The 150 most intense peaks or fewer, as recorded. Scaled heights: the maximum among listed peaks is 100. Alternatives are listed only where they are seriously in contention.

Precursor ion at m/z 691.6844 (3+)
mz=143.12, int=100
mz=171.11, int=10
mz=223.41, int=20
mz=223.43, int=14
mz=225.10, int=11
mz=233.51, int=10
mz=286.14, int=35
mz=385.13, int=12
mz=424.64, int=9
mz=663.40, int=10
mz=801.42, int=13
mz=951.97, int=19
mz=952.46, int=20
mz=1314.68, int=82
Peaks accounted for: 143.12 -> a(2) | 171.11 -> b(2) | 286.14 -> b(3) | 801.42 -> y(14)^2 | 951.97 -> y(17)^2 | 1314.68 -> y(11)
Matches: {"AVDADTSVPASDKWDRIAR": "60%", "something unlisted": "40%"}
Measured neutral mass: 2072.031 Da

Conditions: This one is from Nitrososphaera viennensis EN76. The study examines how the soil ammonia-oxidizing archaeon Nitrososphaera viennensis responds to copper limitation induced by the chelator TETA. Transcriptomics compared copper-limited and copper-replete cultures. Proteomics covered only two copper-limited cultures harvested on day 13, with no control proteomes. Peptides were generated by digestion with trypsin. Instrument: Q Exactive Plus. Processing: isotope clusters collapsed and converted to charge 1; other peaks left as measured.